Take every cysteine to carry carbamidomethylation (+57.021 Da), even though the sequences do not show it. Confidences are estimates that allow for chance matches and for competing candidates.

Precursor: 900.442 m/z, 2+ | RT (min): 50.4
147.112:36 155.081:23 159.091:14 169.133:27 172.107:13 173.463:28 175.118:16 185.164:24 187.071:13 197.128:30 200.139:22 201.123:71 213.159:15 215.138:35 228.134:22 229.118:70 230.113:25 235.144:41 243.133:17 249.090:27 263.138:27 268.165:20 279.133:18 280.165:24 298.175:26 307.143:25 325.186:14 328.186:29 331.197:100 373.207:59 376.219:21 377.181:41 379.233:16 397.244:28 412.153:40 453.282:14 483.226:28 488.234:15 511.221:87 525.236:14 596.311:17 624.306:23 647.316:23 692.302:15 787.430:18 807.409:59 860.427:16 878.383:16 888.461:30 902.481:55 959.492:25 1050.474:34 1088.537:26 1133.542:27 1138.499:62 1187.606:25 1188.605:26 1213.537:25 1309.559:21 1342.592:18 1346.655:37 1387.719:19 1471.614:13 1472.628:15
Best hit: GEPGLGGVCLNVGCVPSK
P(correct): 90%
Mods: only the fixed ones; Molecular formula: C75H126N22O25S2; Intensity explained: 17%; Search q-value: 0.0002; Measured neutral mass: 1798.869 Da
Annotation:
mz,ion
147.112,y1
331.197,y3
647.316,y6
860.427,y8
1133.542,y10
1346.655,y13
807.409,y16 2+
187.071,b2

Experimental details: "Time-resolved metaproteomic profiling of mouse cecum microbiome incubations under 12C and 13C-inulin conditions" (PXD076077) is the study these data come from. Enzymatic digestion was performed using trypsin. Acquisition details: instrument Orbitrap Fusion, fragmentation HCD.